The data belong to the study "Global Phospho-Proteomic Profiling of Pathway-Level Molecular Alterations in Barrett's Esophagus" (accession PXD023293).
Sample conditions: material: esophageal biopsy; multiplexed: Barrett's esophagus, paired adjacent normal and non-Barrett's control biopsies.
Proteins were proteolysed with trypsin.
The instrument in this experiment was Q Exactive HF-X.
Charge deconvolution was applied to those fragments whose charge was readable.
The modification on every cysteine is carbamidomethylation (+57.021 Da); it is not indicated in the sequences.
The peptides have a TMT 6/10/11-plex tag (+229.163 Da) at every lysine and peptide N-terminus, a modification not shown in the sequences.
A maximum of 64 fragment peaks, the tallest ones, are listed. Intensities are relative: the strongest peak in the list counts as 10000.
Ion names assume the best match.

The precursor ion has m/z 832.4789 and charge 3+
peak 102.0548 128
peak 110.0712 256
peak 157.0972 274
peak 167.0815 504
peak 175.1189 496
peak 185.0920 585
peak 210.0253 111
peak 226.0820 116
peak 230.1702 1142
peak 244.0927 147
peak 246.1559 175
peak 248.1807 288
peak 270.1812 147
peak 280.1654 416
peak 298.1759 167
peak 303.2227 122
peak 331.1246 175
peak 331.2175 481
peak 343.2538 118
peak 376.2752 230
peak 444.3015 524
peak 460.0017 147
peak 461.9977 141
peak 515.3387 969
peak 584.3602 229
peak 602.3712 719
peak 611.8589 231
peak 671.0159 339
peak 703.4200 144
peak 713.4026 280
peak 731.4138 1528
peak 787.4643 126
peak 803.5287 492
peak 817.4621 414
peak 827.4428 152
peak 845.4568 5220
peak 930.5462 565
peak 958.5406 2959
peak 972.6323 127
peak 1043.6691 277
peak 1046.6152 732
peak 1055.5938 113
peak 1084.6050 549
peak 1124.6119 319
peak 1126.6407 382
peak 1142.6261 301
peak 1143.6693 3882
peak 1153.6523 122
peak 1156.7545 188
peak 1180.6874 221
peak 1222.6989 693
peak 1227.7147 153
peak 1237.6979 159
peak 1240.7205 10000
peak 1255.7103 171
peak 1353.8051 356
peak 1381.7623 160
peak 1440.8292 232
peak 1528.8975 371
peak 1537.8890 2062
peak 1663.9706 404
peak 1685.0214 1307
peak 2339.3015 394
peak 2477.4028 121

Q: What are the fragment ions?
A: y1 at 175.1189 | y5 at 803.5287 | y8 at 1046.6152 | y9 at 1143.6693 | y10 at 1240.7205 | y11 at 1353.8051 | y12 at 1440.8292 | y13 at 1537.8890 | b1 at 331.2175 | b2 at 444.3015 | b3 at 515.3387 | b4 at 602.3712 | b5 at 731.4138 | b6 at 845.4568 | b7 at 958.5406 | b8 at 1055.5938 | b9 at 1142.6261 | b10 at 1255.7103 | y9-NH3 at 1126.6407 | y10-H2O²⁺ at 611.8589 | b4-H2O at 584.3602 | b5-H2O at 713.4026 | b6-H2O at 827.4428 | b9-H2O at 1124.6119 | b10-H2O at 1237.6979 | a1 at 303.2227 | a5 at 703.4200 | a6 at 817.4621 | a7 at 930.5462 | a10 at 1227.7147 | internal PS-CO at 157.0972 | internal PS-H2O at 167.0815 | internal PS at 185.0920 | internal EN-H2O at 226.0820 | internal EN at 244.0927 | internal IPS-H2O at 280.1654 | internal IPS at 298.1759 | internal SEN at 331.1246 | immonium E at 102.0548 | intact tag at 230.1702

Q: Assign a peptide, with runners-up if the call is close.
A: TLASENIPSLPPGGELASKR
How sure: 99%